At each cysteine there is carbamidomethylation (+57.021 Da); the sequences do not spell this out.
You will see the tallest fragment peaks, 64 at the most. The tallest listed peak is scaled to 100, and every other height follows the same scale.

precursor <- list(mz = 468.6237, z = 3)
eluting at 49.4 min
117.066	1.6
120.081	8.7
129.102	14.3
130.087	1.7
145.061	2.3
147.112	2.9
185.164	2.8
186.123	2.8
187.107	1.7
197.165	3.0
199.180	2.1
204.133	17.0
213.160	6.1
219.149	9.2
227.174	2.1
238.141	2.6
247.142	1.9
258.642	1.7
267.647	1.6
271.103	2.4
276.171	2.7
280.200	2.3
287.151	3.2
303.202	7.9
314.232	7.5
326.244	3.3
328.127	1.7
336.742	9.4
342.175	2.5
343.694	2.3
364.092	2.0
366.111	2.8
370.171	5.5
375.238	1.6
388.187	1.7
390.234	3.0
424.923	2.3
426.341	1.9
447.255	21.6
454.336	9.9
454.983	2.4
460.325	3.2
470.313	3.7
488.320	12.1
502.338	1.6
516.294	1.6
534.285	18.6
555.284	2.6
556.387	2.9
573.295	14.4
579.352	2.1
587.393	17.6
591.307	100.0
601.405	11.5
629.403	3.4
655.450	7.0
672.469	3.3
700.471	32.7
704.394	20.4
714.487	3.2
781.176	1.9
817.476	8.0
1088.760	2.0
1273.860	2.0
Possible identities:
1. VFKLVLLGSGSVGK - 99%
Formula: C66H114N16O17
Calculated monoisotopic mass: 1402.8548 Da
Precursor error: -3.9 ppm
Explained intensity: 79%
Protein: Ras-related protein Rab-17 (RAB17, Q9H0T7)
Protein positions: 19-32
Taxon: Homo sapiens
Observed mass: 1402.849 Da
Residues whose order the peaks leave open: V1-F2
Peak identities: 591.307 is y7 | 700.471 is b6 | 447.255 is y5 | 704.394 is y8 | 534.285 is y6 | 587.393 is b5 | 204.133 is y2 | 573.295 is y7-H2O | 129.102 is y1-H2O | 488.320 is b4 | 454.336 is int(KLVL) | 219.149 is a2 | 120.081 is immonium F | 817.476 is y9 | 303.202 is y3 | 213.160 is int(LV) | 470.313 is b4-H2O | 326.244 is int(LVL) | 287.151 is y7-H2O++ | 460.325 is a4 | 390.234 is y4 | 147.112 is y1 | 186.123 is y2-H2O | 185.164 is int(LV-CO) | 276.171 is int(FK) | 343.694 is y8-H2O++ | 145.061 is int(GS) | 227.174 is int(LL) | 199.180 is int(LL-CO) | 247.142 is b2 | 187.107 is y2-NH3 | 258.642 is y6-H2O++ | 130.087 is y1-NH3 | 375.238 is b3 | 117.066 is int(GS-CO) | 267.647 is y6++

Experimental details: The sample was obtained from Homo sapiens. The enzyme used for digestion was trypsin. Fragmentation method: HCD.